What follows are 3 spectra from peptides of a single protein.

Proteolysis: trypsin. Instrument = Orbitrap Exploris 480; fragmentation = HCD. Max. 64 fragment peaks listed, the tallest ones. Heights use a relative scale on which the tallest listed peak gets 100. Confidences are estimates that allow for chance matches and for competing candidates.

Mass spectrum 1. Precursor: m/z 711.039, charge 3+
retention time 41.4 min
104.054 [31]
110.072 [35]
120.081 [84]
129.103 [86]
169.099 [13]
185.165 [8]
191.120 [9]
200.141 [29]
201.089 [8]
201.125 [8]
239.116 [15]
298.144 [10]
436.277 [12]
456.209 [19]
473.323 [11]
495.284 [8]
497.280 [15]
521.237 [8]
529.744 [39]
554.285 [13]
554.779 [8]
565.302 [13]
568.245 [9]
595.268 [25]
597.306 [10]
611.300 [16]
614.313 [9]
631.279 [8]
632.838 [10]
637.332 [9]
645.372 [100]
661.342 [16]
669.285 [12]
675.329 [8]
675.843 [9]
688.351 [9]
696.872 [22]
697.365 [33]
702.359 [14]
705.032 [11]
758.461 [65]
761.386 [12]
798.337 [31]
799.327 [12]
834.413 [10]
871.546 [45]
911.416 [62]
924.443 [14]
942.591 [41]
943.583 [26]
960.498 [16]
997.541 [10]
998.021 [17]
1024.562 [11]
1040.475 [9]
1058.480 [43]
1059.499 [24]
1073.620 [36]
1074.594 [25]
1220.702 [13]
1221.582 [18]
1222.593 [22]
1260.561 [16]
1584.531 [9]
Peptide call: HTDVDTELFMALLGDRLGK (prob. 99%)
Annotated peaks:
104.054 [31] <immonium M>
110.072 [35] <immonium H>
120.081 [84] <immonium F>
129.103 [86] <y1-H2O>
169.099 [13] <?>
185.165 [8] <?>
191.120 [9] <?>
200.141 [29] <?>
201.089 [8] <?>
201.125 [8] <?>
239.116 [15] <b2>
298.144 [10] <?>
436.277 [12] <y8++>
456.209 [19] <b8++>
473.323 [11] <y4>
495.284 [8] <?>
497.280 [15] <?>
521.237 [8] <?>
529.744 [39] <b9++>
554.285 [13] <?>
554.779 [8] <?>
565.302 [13] <?>
568.245 [9] <b5>
595.268 [25] <b10++>
597.306 [10] <?>
611.300 [16] <?>
614.313 [9] <?>
631.279 [8] <?>
632.838 [10] <?>
637.332 [9] <?>
645.372 [100] <y6>
661.342 [16] <?>
669.285 [12] <b6>
675.329 [8] <?>
675.843 [9] <?>
688.351 [9] <?>
696.872 [22] <?>
697.365 [33] <?>
702.359 [14] <?>
705.032 [11] <prec-H2O+++>
758.461 [65] <y7>
761.386 [12] <?>
798.337 [31] <b7>
799.327 [12] <?>
834.413 [10] <?>
871.546 [45] <y8>
911.416 [62] <b8>
924.443 [14] <?>
942.591 [41] <y9>
943.583 [26] <?>
960.498 [16] <?>
997.541 [10] <y18++>
998.021 [17] <?>
1024.562 [11] <?>
1040.475 [9] <b9-H2O>
1058.480 [43] <b9>
1059.499 [24] <?>
1073.620 [36] <y10>
1074.594 [25] <?>
1220.702 [13] <y11>
1221.582 [18] <?>
1222.593 [22] <?>
1260.561 [16] <b11>
1584.531 [9] <?>

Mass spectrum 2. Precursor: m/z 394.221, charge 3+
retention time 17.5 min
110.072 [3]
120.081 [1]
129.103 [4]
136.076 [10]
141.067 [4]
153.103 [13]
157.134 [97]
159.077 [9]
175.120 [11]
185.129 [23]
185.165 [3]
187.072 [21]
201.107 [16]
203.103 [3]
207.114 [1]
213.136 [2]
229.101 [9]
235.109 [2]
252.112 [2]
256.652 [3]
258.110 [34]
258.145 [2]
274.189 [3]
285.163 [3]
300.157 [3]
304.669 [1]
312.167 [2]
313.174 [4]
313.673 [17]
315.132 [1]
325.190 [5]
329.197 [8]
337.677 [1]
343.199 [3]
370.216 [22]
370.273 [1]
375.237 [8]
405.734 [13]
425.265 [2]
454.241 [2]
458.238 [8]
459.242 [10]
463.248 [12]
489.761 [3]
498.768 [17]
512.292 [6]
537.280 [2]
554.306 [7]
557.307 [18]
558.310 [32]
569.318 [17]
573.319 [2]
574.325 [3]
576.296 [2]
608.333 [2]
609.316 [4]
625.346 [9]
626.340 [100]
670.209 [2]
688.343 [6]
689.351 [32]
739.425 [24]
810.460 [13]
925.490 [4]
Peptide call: AIADALGGHTVR (prob. 99%)
Annotated peaks:
110.072 [3] <immonium H>
120.081 [1] <?>
129.103 [4] <?>
136.076 [10] <?>
141.067 [4] <?>
153.103 [13] <?>
157.134 [97] <a2>
159.077 [9] <internal AD-CO>
175.120 [11] <y1>
185.129 [23] <b2>
185.165 [3] <?>
187.072 [21] <internal AD>
201.107 [16] <?>
203.103 [3] <?>
207.114 [1] <?>
213.136 [2] <?>
229.101 [9] <?>
235.109 [2] <?>
252.112 [2] <internal GGH>
256.652 [3] <y4++>
258.110 [34] <internal ADA>
258.145 [2] <?>
274.189 [3] <y2>
285.163 [3] <y5++>
300.157 [3] <internal IAD>
304.669 [1] <y6-H2O++>
312.167 [2] <?>
313.174 [4] <?>
313.673 [17] <y6++>
315.132 [1] <?>
325.190 [5] <?>
329.197 [8] <?>
337.677 [1] <?>
343.199 [3] <?>
370.216 [22] <y7++>
370.273 [1] <?>
375.237 [8] <y3>
405.734 [13] <y8++>
425.265 [2] <?>
454.241 [2] <b10++>
458.238 [8] <?>
459.242 [10] <?>
463.248 [12] <y9++>
489.761 [3] <y10-H2O++>
498.768 [17] <y10++>
512.292 [6] <y4>
537.280 [2] <?>
554.306 [7] <?>
557.307 [18] <?>
558.310 [32] <?>
569.318 [17] <y5>
573.319 [2] <?>
574.325 [3] <?>
576.296 [2] <?>
608.333 [2] <y6-H2O>
609.316 [4] <y6-NH3>
625.346 [9] <?>
626.340 [100] <y6>
670.209 [2] <?>
688.343 [6] <?>
689.351 [32] <?>
739.425 [24] <y7>
810.460 [13] <y8>
925.490 [4] <y9>

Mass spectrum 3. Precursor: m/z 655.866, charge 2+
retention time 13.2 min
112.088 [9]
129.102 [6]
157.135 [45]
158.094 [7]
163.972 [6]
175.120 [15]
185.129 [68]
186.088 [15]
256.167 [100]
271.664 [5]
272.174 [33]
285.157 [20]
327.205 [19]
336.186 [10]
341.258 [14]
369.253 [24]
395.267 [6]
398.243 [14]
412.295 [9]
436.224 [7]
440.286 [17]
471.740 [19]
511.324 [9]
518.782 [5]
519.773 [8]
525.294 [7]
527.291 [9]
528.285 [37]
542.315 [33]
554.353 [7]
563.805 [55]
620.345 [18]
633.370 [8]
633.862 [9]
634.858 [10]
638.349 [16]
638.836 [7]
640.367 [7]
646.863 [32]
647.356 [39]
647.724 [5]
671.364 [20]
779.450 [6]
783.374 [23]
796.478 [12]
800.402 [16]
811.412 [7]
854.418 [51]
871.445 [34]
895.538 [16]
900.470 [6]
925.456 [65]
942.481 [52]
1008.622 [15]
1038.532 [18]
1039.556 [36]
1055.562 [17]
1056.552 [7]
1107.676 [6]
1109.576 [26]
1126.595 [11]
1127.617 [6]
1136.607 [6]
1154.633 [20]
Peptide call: ALALAAEENRPR (prob. 99%)
Annotated peaks:
112.088 [9] <immonium R-NH3>
129.102 [6] <?>
157.135 [45] <a2>
158.094 [7] <y1-NH3>
163.972 [6] <?>
175.120 [15] <y1>
185.129 [68] <b2>
186.088 [15] <?>
256.167 [100] <b3>
271.664 [5] <?>
272.174 [33] <y2>
285.157 [20] <?>
327.205 [19] <internal ALAA>
336.186 [10] <?>
341.258 [14] <a4>
369.253 [24] <b4>
395.267 [6] <?>
398.243 [14] <?>
412.295 [9] <a5>
436.224 [7] <y7++>
440.286 [17] <b5>
471.740 [19] <y8++>
511.324 [9] <b6>
518.782 [5] <?>
519.773 [8] <y9-NH3++>
525.294 [7] <y4-NH3>
527.291 [9] <?>
528.285 [37] <y9++>
542.315 [33] <y4>
554.353 [7] <?>
563.805 [55] <y10++>
620.345 [18] <y11++>
633.370 [8] <?>
633.862 [9] <?>
634.858 [10] <?>
638.349 [16] <?>
638.836 [7] <?>
640.367 [7] <b7>
646.863 [32] <prec-H2O++>
647.356 [39] <prec-NH3++>
647.724 [5] <?>
671.364 [20] <y5>
779.450 [6] <?>
783.374 [23] <y6-NH3>
796.478 [12] <?>
800.402 [16] <y6>
811.412 [7] <?>
854.418 [51] <y7-NH3>
871.445 [34] <y7>
895.538 [16] <?>
900.470 [6] <?>
925.456 [65] <y8-NH3>
942.481 [52] <y8>
1008.622 [15] <?>
1038.532 [18] <y9-NH3>
1039.556 [36] <b10>
1055.562 [17] <y9>
1056.552 [7] <?>
1107.676 [6] <?>
1109.576 [26] <y10-NH3>
1126.595 [11] <y10>
1127.617 [6] <?>
1136.607 [6] <b11>
1154.633 [20] <?>

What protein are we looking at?
Glutamine amidotransferase type-2 domain-containing protein (C3Y92_20010, A0A4P6HRS6, Solidesulfovibrio carbinolicus).

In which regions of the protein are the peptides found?
HTDVDTELFMALLGDRLGK (139-157), AIADALGGHTVR (225-236), ALALAAEENRPR (606-617).

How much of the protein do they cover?
Of the 654 residues in the protein, the peptides cover 43, or 7%.